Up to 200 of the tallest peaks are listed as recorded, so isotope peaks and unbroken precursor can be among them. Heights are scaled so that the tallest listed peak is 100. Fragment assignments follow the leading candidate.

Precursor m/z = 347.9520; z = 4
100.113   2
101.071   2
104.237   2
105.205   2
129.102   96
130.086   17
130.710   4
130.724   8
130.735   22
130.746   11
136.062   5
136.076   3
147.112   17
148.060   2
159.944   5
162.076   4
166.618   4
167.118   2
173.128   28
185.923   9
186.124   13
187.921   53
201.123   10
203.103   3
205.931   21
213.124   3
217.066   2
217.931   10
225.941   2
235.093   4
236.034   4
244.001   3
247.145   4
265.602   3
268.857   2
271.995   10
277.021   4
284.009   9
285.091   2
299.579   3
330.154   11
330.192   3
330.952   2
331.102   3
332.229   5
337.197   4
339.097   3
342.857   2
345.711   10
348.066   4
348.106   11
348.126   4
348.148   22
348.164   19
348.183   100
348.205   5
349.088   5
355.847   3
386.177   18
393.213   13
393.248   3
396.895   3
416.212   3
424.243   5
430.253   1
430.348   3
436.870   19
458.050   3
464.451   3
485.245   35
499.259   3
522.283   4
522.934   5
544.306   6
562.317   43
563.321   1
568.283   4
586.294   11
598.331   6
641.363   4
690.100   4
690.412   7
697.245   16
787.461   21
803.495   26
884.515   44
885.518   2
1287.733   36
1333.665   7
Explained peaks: 147.112 -> y1 +K, 332.229 -> y3 +GK, 166.618 -> y3(2+), 562.317 -> y5 +TE, 690.412 -> y6 +K, 345.711 -> y6(2+), 803.495 -> y7 +L, 396.895 -> y10(3+) +RND, 1287.733 -> y11 +V, 201.123 -> b2 +TV, 586.294 -> b5 +RND, 129.102 -> y1-H2O, 130.086 -> y1-NH3, 544.306 -> y5-H2O, 337.197 -> y6-NH3(2+), 393.248 -> y7-H2O(2+), 568.283 -> b5-H2O, 173.128 -> a2, 386.177 -> internal-RND, 416.212 -> internal-KTEG, 485.245 -> internal-VRND, 499.259 -> internal-RNDL, 563.321 -> y5 iso1
Sequence: TVRNDLKTEGKK 99%
PTMs: none; Theoretical neutral mass: 1387.7783 Da; Precursor error: +0.4 ppm; Bonds covered: 7 of 11; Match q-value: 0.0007; Protein's organism: Homo sapiens; Measured neutral mass: 1387.779 Da

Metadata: organism=Homo sapiens. The sample: material: leukemic blasts; clinical group: acute myeloid leukemia; extract: MHC class I peptides. No digest: the peptides were measured without adding a protease. For these measurements the instrument was Q Exactive HF.